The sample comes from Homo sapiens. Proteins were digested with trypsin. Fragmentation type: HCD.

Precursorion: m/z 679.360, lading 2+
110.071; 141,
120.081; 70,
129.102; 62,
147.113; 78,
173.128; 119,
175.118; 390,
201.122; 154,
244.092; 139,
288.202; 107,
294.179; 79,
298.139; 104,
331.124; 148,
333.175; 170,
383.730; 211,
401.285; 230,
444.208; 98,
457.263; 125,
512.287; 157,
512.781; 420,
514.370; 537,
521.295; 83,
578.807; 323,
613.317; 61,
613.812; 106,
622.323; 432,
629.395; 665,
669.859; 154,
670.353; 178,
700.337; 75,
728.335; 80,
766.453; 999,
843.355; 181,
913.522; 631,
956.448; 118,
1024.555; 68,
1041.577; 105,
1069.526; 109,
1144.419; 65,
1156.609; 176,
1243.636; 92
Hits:
1) LSDQFHDILIR with an M+1 precursor (0.90)
Modifications: none
Theoretical neutral mass: 1355.7197 Da
Explained intensity: 94%
Protein: Programmed cell death protein 6 (PDCD6, O75340)
Position in protein: 126-136
Taxon: Homo sapiens
Peak labels: 110.071 [Imm-H]; 120.081 [Imm-F]; 173.128 [a(2)]; 175.118 [y(1)]; 201.122 [b(2)]; 244.092 [internal DQ]; 288.202 [y(2)]; 298.139 [b(3)-18]; 331.124 [internal SDQ]; 383.730 [y(6)^2+]; 401.285 [y(3)]; 444.208 [b(4)]; 457.263 [y(7)^2+]; 512.287 [y(8)-18^2+]; 512.781 [y(8)-17^2+]; 514.370 [y(4)]; 521.295 [y(8)^2+]; 578.807 [y(9)^2+]; 613.317 [y(10)-18^2+]; 613.812 [y(10)-17^2+]; 622.323 [y(10)^2+]; 629.395 [y(5)]; 669.859 [prec-18^2+]; 670.353 [prec-17^2+]; 700.337 [a(6)]; 728.335 [b(6)]; 766.453 [y(6)]; 843.355 [b(7)]; 913.522 [y(7)]; 956.448 [b(8)]; 1024.555 [y(8)-17]; 1041.577 [y(8)]; 1069.526 [b(9)]; 1156.609 [y(9)]; 1243.636 [y(10)]